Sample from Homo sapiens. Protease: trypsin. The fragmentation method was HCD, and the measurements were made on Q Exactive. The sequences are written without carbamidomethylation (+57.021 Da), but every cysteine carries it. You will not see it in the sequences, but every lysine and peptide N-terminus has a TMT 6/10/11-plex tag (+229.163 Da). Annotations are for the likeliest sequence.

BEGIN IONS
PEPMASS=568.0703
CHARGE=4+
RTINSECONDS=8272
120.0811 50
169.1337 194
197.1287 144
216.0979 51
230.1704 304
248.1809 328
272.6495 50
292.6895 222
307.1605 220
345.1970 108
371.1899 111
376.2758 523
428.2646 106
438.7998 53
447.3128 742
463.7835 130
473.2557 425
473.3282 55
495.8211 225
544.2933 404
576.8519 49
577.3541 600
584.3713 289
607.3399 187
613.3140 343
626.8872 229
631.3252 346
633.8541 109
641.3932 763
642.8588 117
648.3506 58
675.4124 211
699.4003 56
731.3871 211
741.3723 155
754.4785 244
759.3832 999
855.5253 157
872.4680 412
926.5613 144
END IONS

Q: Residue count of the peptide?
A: 18 amino acid residues.

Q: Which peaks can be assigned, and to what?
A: {"int. SQ": 216.10, "cleaved tag": 230.17, "y3++": 292.69, "b1": 345.20, "y1": 376.28, "y6++": 428.26, "y2": 447.31, "y7++": 463.78, "b2": 473.26, "b3": 544.29, "y3": 584.37, "y10++": 607.34, "b4-H2O": 613.31, "b4": 631.33, "y11-H2O++": 633.85, "y4": 641.39, "y11++": 642.86, "y12++": 699.40, "a5": 731.39, "b5-H2O": 741.37, "y5": 754.48, "b5": 759.38, "y6": 855.53, "b6": 872.47, "y7": 926.56}

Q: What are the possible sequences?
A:
1. DQASQLLAGTEATLGHAK (confidence 99%)